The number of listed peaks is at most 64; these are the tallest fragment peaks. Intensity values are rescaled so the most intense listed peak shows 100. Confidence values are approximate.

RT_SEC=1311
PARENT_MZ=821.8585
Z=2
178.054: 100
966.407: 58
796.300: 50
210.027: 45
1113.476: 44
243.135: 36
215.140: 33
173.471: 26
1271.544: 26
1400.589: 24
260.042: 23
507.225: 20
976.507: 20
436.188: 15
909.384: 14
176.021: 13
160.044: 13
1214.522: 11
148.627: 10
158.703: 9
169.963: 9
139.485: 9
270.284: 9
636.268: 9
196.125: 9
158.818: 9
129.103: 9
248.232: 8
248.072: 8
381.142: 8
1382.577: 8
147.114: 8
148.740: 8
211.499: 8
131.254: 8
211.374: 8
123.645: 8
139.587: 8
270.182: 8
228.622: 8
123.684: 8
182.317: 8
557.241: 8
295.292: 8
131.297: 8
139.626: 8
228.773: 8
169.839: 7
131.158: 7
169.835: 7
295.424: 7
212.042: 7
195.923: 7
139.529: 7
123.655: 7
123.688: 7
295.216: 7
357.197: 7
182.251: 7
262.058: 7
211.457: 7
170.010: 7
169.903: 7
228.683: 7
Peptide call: IEEGTFGIC(cam)EAC(cam)EK
Estimated probability: 0.99
Modified residues: carbamidomethylation on C9 and carbamidomethylation on C12; Elemental formula: C68H107N17O26S2; Error: +0.6 ppm; Matched intensity: 40%; Bonds covered: 11 of 13; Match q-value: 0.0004; Residues the ladder does not order: I1-E2, C12-E13
Assigned peaks:
y8+	966.407
y6+	796.300
y9+	1113.476
b2+	243.135
a2+	215.140
y11+	1271.544
y12+	1400.589
y4+	507.225
y3+	436.188
y7+	909.384
y10+	1214.522
y5+	636.268
y1-H2O+	129.103
y12-H2O+	1382.577
y1+	147.114
y9++	557.241

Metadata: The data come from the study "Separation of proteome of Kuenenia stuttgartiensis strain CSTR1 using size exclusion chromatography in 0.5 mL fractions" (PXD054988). This one is from Candidatus Kuenenia stuttgartensis. Sample details: run type: fraction series; strain: CSTR1; material: cell extract; extract: size exclusion fraction F18 (0.5 mL); fraction: F18. Peptides were generated by digestion with trypsin. Instrument: Orbitrap Fusion (fragmentation by HCD).